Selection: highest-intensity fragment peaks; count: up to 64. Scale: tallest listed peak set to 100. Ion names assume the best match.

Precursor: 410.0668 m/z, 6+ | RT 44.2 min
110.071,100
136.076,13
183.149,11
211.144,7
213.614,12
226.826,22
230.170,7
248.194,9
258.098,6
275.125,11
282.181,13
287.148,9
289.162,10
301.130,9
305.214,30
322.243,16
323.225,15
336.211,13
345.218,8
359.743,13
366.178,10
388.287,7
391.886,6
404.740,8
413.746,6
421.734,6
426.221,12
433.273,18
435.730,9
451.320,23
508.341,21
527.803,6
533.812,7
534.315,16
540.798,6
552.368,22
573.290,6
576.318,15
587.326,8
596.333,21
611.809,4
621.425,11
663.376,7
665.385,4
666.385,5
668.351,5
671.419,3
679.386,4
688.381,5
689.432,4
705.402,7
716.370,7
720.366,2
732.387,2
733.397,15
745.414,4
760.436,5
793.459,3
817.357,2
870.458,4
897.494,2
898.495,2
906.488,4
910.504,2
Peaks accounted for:
451.320  y1
552.368  y2
689.432  y3
345.218  y3++
413.746  y4++
527.803  y6++
793.459  y11++
433.273  b1
596.333  b2
733.397  b3
870.458  b4
435.730  b4++
540.798  b6++
576.318  b7++
671.419  y3-H2O
336.211  y3-H2O++
404.740  y4-H2O++
587.326  y7-H2O++
679.386  y9-H2O++
716.370  b3-NH3
705.402  a3
183.149  PL-CO internal
211.144  PL internal
275.125  HH internal
282.181  PLA internal
301.130  YH internal
366.178  HLD internal
110.071  Imm-H
136.076  Imm-Y
305.214  cleaved tag
Likeliest peptide: [TMTpro]-QYHHPLAIHLDHHTK[TMTpro]
ID confidence: confident
Backbone bonds with an ion: 11 of 14
Observed mass: 2454.357 Da

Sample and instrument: Peptides were generated by digestion with trypsin. The instrument was Orbitrap Fusion Lumos.